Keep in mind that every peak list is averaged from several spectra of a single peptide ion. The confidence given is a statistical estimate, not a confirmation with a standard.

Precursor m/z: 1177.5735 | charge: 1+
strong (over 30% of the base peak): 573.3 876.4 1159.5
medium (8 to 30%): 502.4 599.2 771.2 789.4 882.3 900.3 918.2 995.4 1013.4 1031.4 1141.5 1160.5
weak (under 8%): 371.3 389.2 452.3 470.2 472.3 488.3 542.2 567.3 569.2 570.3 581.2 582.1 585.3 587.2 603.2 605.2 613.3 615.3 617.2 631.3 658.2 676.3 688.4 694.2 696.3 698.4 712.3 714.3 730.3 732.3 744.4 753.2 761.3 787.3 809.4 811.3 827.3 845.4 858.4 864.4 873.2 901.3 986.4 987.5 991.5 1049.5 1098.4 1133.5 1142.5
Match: WDSTDALELK
Assignment confidence: 99%
Runners-up: none
Elemental formula: C52H80N12O19 | Monoisotopic mass: 1176.5663 Da | Share of listed intensity explained: 51% | Taxon: Escherichia coli | Residues whose order the peaks leave open: W1-D2, T4-D5, L7-E8
Peak identities:
| m/z | ion |
|---|---|
| 502.4 | y_4+ |
| 573.3 | y_5+ +A |
| 789.4 | y_7+ +TD |
| 876.4 | y_8+ +S |
| 918.2 | b_8+ |
| 1031.4 | b_9+ +L |
| 771.2 | b_7-H2O+ |
| 900.3 | b_8-H2O+ |
| 1013.4 | b_9-H2O+ |
| 1159.5 | p-H2O+ |
| 901.3 | b_8-H2O+ isotope |

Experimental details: In terms of species, the sample is from Escherichia coli. How were the ions fragmented? By CID. Fragment m/z values are accurate only to about 0.5.